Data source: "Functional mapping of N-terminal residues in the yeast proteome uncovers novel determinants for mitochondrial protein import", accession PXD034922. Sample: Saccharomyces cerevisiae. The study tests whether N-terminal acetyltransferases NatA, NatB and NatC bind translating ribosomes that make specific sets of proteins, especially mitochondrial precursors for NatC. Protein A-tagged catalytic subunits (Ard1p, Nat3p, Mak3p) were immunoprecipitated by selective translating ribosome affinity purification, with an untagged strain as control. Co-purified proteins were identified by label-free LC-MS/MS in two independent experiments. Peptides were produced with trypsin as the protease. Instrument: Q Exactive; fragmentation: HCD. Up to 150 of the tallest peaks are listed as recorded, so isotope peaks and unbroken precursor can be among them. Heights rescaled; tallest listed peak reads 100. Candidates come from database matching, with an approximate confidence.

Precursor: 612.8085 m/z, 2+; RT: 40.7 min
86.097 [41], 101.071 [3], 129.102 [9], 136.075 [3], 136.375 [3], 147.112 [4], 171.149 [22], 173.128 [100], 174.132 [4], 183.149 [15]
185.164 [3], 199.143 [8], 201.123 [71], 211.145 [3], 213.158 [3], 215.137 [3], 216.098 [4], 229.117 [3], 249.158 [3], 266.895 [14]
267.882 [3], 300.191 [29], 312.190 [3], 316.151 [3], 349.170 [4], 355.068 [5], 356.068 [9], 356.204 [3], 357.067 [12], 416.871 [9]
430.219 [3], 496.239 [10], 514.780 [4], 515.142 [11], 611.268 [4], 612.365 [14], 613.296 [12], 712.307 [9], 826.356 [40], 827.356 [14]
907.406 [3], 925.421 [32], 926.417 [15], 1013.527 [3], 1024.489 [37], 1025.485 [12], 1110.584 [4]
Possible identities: {"SIVVNTDFSDK": "99%"}
Elemental formula: C53H85N13O20; Calculated mass: 1223.6034 Da; Explained intensity: 76%; Bond coverage: 7 of 10; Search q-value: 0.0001; Species: Saccharomyces cerevisiae; Measured neutral mass: 1223.602 Da; Order not shown by the fragments: S1-I2, T6-D7, S9-D10
Explained peaks: 173.13 -> a2, 201.12 -> b2, 86.10 -> imm L/I, 826.36 -> y7, 1024.49 -> y9, 925.42 -> y8, 300.19 -> b3, 171.15 -> VV-CO internal, 926.42 -> y8 isotope, 827.36 -> y7 isotope, 1025.49 -> y9 isotope, 496.24 -> y4, 712.31 -> y6, 129.10 -> y1-H2O, 199.14 -> VV internal, 174.13 -> a2 isotope, 147.11 -> y1, 349.17 -> y3, 216.10 -> NT internal, 907.41 -> y8-H2O, 185.16 -> IV-CO internal, 213.16 -> IV internal